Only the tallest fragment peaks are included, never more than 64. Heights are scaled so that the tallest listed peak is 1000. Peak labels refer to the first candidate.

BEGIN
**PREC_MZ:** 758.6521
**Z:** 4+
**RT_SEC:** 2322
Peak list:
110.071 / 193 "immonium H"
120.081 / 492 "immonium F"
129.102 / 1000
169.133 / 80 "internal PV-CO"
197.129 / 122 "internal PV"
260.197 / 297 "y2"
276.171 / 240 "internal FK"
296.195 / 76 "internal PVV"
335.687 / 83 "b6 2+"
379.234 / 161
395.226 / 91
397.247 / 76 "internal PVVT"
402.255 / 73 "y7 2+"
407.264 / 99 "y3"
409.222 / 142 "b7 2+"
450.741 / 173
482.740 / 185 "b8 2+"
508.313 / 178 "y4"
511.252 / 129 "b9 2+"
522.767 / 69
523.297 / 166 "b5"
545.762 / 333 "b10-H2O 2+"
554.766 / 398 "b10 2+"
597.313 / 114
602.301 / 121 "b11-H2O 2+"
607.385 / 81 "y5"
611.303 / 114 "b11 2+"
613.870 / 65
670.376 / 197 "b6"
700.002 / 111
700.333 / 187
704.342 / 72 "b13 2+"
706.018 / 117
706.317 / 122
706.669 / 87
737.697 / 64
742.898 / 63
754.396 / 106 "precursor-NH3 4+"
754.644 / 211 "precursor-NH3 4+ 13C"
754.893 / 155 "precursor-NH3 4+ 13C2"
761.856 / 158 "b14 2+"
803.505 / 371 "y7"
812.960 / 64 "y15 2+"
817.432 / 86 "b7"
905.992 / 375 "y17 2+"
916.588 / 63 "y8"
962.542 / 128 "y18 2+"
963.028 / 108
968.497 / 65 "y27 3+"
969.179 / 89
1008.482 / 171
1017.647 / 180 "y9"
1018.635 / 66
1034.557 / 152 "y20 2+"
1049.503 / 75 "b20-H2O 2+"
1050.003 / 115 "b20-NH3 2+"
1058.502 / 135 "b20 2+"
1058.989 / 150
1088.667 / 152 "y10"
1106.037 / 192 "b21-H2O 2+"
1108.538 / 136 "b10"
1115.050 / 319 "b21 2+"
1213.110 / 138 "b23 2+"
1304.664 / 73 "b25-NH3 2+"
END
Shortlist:
1. KGLSHFFM(ox)GSIGEDVANHATIPVVTFKI (prob. 99%)
Formula: C139H215N35O39S; Theoretical neutral mass: 3030.5637 Da; Intensity explained: 71%; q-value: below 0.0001; Organism: Cellulophaga lytica; Stretches of unproven order: G2-H5, G12-E13, V15-H18, P22-V23, K27-I28

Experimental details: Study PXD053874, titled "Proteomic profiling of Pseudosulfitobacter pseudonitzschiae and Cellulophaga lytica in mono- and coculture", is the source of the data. Organisms in this study: Cellulophaga lytica and Pseudosulfitobacter pseudonitzschiae. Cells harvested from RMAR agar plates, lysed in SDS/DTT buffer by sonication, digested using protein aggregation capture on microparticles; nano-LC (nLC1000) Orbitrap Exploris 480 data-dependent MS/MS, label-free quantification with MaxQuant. The sample: material: cells from agar colonies; medium: RMAR agar (1.2% agar). Proteins were proteolysed with trypsin. Which instrument and fragmentation? Orbitrap Exploris 480 and HCD.